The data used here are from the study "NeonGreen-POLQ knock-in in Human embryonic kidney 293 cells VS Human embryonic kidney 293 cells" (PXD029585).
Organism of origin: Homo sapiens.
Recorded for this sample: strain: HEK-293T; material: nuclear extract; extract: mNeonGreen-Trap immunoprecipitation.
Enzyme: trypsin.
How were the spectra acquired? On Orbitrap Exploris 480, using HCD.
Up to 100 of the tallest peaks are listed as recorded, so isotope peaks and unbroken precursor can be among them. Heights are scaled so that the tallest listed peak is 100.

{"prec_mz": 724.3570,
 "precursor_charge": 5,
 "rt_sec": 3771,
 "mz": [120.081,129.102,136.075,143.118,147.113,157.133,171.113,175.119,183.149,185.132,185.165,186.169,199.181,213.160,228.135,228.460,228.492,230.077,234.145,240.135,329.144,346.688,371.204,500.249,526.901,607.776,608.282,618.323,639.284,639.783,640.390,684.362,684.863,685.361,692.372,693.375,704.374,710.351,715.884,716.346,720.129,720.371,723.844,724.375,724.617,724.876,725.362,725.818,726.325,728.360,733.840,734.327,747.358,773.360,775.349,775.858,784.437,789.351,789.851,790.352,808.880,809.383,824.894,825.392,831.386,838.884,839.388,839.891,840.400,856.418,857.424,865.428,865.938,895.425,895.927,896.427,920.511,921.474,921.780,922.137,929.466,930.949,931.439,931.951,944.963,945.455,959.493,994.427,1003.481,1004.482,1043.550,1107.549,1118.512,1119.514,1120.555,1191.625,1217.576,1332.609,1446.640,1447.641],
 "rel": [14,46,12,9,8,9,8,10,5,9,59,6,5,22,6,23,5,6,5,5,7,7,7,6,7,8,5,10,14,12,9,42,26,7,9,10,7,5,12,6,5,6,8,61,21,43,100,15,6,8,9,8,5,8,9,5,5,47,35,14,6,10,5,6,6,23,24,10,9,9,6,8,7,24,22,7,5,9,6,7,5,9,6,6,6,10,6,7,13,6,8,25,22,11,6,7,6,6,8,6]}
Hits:
1) VIPDSDAHRAGLQEGDQVLAVNDVDFQDIEHSK (confident, 99%)
Modifications: none | Chemical formula: C154H241N45O56 | Error: +2.6 ppm | Matched intensity: 30% | Bond coverage: 18 of 32 | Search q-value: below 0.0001 | Protein match: PDZ domain-containing protein 11 (PDZD11, Q5EBL8) | Residues: 77-109 | Protein's organism: Homo sapiens | Measured neutral mass: 3616.749 Da | Order not fixed by the main ion series: V1-I2, P3-E14, G15-D16, D28-I29
Identified fragments: a2 = 185.17, y1-H2O = 129.10, b17^2 = 895.43, y9 = 1118.51, b17^2+i = 895.93, b2 = 213.16, immonium F = 120.08, y8 = 1003.48, y9+i = 1119.51, y14^2+i = 809.38, y7 = 856.42, y15^2 = 865.43, y1 = 147.11, y12 = 1446.64, y6 = 728.36, y13^2 = 773.36, b17^2+2i = 896.43, y3 = 371.20, internal VND = 329.14, y11 = 1332.61, b18^2 = 944.96, b16^2 = 831.39, y12+i = 1447.64, y8+i = 1004.48, y7+i = 857.42, y10 = 1217.58, a2+i = 186.17, y14^2 = 808.88, y4 = 500.25, y2 = 234.15, y19^3 = 710.35